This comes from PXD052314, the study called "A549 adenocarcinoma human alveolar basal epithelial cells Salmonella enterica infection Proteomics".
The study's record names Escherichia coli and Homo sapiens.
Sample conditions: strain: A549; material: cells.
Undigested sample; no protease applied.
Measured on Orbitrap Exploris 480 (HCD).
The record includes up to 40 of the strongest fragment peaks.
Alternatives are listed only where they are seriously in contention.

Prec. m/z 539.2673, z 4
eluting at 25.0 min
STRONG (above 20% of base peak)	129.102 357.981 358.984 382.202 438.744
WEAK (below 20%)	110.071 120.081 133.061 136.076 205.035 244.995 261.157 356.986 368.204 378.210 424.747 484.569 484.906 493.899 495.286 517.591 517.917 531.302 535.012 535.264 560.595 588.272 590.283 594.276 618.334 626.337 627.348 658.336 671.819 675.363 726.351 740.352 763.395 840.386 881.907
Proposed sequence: RLNFSHGTHEYHAETIKN
Assignment confidence: 99%
Modifications: none
Molecular formula: C94H140N30O29
Explained intensity: 22%
Bond coverage: 9 of 17
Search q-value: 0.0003
Organism: Homo sapiens
Order not shown by the fragments: R1-F4, H6-E10, A13-E14
Identified fragments: H immonium 110.071 | F immonium 120.081 | y1+ 133.061 | Y immonium 136.076 | y2+ 261.157 | b12+++ 493.899 | b4+ 531.302 | prec-NH3++++ 535.012 | prec-NH3++++ M+1 535.264 | b14+++ 560.595 | b10++ 590.283 | b15+++ 594.276 | b5+ 618.334 | y6-NH3+ 658.336 | b11++ 671.819 | y6+ 675.363 | b12++ 740.352 | b14++ 840.386 | b15-H2O++ 881.907